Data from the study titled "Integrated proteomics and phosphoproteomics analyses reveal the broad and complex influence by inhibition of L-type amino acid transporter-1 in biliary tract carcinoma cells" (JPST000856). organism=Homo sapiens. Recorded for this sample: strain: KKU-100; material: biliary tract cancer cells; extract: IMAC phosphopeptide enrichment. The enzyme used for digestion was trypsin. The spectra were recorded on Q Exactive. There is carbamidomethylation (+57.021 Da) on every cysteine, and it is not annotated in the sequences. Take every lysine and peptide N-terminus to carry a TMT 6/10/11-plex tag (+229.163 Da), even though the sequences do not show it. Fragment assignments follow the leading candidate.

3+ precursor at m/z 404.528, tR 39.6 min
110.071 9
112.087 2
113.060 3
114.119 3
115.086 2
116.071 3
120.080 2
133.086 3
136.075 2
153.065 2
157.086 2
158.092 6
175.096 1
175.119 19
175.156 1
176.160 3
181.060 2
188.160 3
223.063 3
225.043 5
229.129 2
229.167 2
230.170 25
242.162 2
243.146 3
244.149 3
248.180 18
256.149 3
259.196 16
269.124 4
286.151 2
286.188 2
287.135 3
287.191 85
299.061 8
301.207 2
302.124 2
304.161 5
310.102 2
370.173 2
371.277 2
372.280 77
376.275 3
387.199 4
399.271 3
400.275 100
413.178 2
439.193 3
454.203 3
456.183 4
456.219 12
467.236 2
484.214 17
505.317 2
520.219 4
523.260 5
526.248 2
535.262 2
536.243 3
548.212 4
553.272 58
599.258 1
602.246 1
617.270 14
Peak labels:
imm. R-NH3 112.087
y1-NH3 158.092
y1 175.119
tag ion 230.170
a1 259.196
y2-H2O 286.151
y2-NH3 287.135
b1 287.191
y2 304.161
a2 372.280
y3-CH4SO 387.199
b2 400.275
y4-H3PO4 520.219
y5-H3PO4 617.270
Match: GLPPS(ph)M(ox)ER (high, 99%)
Modified residues: phosphorylation on S5 and oxidation on M6; Molecular formula: C45[13C]4H84N12[15N]O18PS; Calculated mass: 1210.5620 Da; Matched intensity: 61%; Order not shown by the fragments: P3-M6